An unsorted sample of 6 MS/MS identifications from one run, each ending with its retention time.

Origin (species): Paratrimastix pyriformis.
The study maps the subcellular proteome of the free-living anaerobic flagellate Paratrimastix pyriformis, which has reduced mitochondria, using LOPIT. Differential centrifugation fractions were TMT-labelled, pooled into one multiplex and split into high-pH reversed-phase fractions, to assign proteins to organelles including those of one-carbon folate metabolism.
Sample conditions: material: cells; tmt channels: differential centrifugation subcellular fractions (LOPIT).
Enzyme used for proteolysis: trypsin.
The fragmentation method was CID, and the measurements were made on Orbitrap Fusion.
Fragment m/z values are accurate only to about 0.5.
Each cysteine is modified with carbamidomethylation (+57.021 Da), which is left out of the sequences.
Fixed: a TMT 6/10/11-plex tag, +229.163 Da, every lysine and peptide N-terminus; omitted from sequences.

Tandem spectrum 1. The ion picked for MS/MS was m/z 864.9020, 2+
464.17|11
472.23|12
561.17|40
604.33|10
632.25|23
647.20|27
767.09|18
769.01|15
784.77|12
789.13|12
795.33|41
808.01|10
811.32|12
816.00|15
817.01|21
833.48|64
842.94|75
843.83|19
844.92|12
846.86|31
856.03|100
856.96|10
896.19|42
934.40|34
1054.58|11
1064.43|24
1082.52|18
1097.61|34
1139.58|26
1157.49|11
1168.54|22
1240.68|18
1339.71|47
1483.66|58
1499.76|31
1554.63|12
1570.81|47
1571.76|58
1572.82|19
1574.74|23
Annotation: y6 = 647.20, y7 +W = 833.48, y8 +T = 934.40, y9 +Y = 1097.61, y10 +A = 1168.54, y12 +GN = 1339.71, b3 +CGN = 561.17, b4 +A = 632.25, b5 +Y = 795.33, b6 +T = 896.19, b7 +W = 1082.52, b8 +G = 1139.58, b9 +T = 1240.68, b11 +NE = 1483.66, b12 +A = 1554.63, y4-NH3 = 472.23, b7-H2O = 1064.43, a4 = 604.33, a7 = 1054.58, precursor-H2O^2+ = 856.03
Putative peptide: CGNAYTWGTNEAR (almost certain, 99%)
tR = 67.5 min

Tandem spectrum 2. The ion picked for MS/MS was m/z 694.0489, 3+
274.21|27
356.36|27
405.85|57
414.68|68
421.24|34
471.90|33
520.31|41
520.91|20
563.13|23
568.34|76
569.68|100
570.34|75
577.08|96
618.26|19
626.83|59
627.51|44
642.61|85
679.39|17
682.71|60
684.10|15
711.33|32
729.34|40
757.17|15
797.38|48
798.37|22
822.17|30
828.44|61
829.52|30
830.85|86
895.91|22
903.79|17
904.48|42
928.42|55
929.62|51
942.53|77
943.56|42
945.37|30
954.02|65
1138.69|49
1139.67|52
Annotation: y2 +VR = 274.21, y3 +F = 421.24, y4 +F = 568.34, y6 +TQ = 797.38, y7 +M = 928.42, y9 +PI = 1138.69, y9^2+ = 569.68, y10^2+ +N = 626.83, b5 = 729.34, b6 +V = 828.44, b7 +N = 942.53, b8^2+ +P = 520.31, b9^2+ +I = 577.08, b10^2+ +M = 642.61, b12^2+ +TQ = 757.17, b13^2+ +F = 830.85, b14^2+ +F = 903.79, y5-NH3 = 679.39, b11-H2O^2+ = 684.10, y10-NH3^2+ or y10-H2O^2+ = 618.26, y6 M+1 = 798.37, b6 M+1 = 829.52, b7 M+1 = 943.56
Putative peptide: ALPMSVNPIMTQFFVR (almost certain, 99%)
tR = 158.3 min

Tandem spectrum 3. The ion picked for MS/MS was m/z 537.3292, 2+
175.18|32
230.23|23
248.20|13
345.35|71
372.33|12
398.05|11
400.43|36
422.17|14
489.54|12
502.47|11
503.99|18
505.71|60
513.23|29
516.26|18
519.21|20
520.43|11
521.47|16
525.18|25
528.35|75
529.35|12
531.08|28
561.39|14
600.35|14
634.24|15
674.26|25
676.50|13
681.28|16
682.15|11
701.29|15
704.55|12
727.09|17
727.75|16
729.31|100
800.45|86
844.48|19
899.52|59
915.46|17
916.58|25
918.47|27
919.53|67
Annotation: y1 +R = 175.18, y3 +AV = 345.35, y5 +SE = 561.39, y6 +L = 674.26, b2 +GL = 400.43, b3 +L = 513.23, b4 +S = 600.35, b5 +E = 729.31, b6 +A = 800.45, b7 +V = 899.52, a2 = 372.33, precursor-H2O^2+ = 528.35
Putative peptide: GLLSEAVR (almost certain, 99%)
tR = 79.1 min

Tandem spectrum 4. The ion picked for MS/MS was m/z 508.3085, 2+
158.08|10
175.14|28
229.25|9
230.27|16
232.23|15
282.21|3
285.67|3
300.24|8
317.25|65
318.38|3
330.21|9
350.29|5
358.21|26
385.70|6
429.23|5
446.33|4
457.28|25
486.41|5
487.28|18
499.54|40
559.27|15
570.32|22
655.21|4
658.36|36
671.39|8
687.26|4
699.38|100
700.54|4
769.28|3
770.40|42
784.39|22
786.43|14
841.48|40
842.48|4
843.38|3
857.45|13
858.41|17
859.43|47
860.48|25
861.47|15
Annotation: y1 +R = 175.14, y3 +AA = 317.25, y4 +E = 446.33, y5 +L = 559.27, y6 +V = 658.36, b1 +Q = 358.21, b2 +V = 457.28, b3 +L = 570.32, b4 +E = 699.38, b5 +A = 770.40, b6 +A = 841.48, y1-NH3 = 158.08, y3-NH3 = 300.24, a1 = 330.21, a4 = 671.39, precursor-H2O^2+ = 499.54, b4 M+1 = 700.54, b6 M+1 = 842.48
Putative peptide: QVLEAAR (almost certain, 99%)
tR = 53.3 min

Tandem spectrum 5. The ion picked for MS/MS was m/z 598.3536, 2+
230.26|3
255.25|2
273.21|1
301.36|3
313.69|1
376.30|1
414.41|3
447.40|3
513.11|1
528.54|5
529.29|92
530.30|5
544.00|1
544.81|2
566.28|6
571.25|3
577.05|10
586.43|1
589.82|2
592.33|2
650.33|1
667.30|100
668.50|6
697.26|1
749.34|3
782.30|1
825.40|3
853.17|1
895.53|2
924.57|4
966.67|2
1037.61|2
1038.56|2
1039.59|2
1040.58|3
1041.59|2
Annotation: y6 = 667.30, b1 +A = 301.36, b2 +I = 414.41, b3 +D = 529.29, b6 +PAQ = 825.40, b7 +V = 924.57, y2-NH3 = 255.25, b3 M+1 = 530.30, y6 M+1 = 668.50
Putative peptide: AIDPAQVPR (almost certain, 99%)
tR = 71.8 min

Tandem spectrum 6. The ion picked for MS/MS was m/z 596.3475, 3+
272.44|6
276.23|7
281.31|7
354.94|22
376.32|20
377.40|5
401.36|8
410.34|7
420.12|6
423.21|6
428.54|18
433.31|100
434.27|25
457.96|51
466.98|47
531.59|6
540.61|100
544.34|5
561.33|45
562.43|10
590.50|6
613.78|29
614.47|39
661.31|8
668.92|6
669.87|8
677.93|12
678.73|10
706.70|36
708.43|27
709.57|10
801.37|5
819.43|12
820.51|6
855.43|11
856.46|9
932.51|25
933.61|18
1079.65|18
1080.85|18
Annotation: y1 +K = 376.32, y2 +G = 433.31, y3 +Q = 561.33, y3^2+ = 281.31, y4 +F = 708.43, y4^2+ = 354.94, y5 +F = 855.43, y5^2+ = 428.54, b4 = 661.31, b6 +GT = 819.43, b6^2+ = 410.34, b7 +L = 932.51, b7^2+ = 466.98, b8 +F = 1079.65, b8^2+ = 540.61, b9^2+ +F = 613.78, b10^2+ +Q = 677.93, b11^2+ +G = 706.70, y3-NH3 = 544.34, b6-H2O = 801.37, b7-H2O^2+ = 457.96, b10-H2O^2+ = 668.92, precursor-H2O^3+ = 590.50, y1 M+1 = 377.40, y2 M+1 = 434.27, y3 M+1 = 562.43, y4 M+1 = 709.57, b6 M+1 = 820.51, b7 M+1 = 933.61
Putative peptide: GNFIGTLFFQGK (almost certain, 99%)
tR = 143.0 min